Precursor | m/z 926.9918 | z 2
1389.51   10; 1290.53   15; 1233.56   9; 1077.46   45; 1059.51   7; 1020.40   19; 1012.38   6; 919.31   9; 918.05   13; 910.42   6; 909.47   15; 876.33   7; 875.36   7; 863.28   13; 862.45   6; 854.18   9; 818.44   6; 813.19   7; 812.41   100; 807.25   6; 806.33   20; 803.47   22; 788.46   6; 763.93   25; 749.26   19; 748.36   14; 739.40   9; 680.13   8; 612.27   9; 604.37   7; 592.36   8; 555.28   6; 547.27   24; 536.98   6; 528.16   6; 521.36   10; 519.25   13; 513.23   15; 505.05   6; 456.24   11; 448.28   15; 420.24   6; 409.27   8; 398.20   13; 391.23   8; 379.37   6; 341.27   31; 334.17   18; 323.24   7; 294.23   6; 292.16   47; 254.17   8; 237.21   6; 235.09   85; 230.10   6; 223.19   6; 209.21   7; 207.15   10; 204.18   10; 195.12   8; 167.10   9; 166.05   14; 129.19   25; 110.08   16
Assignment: TKPHVNVGTIGH[Carbamidomethyl]VDHGK (confidence 55%) / TKPHVNVGTIGHVDH[Carbamidomethyl]GK (confidence 10%) / TKPHVNVGTIGHVD[Carbamidomethyl]HGK (confidence 5%)
Precursor neutral mass: 1851.969 Da
Peaks accounted for for the leading candidate:
m/z 110.08: imm. H
m/z 204.18: y2
m/z 230.10: b2
m/z 323.24: y3-H2O
m/z 341.27: y3
m/z 456.24: y4
m/z 555.28: y5
m/z 748.36: a7
m/z 749.26: y6
m/z 763.93: y14^2
m/z 788.46: y7-H2O
m/z 803.47: y15-H2O^2
m/z 806.33: y7
m/z 807.25: y7 M+1
m/z 812.41: y15^2
m/z 918.05: precursor-H2O^2
m/z 919.31: y8
m/z 1020.40: y9
m/z 1059.51: y10-H2O
m/z 1077.46: y10
m/z 1290.53: y12
m/z 1389.51: y13

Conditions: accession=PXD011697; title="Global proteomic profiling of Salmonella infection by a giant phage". The biological source of the sample is Salmonella phage SPN3US. Cells pelleted, boiled in SDS buffer, separated on 12% SDS-PAGE, each lane cut into six slices, reduced (TCEP), alkylated (iodoacetamide), trypsin digested in gel; HPLC-ESI-MS/MS on Orbitrap Fusion Lumos. The sample: material: cells; medium: M9CA medium with glucose. The digest was prepared with trypsin. Source instrument: Orbitrap Fusion Lumos. The fragment scans are low resolution (about ±0.5 m/z).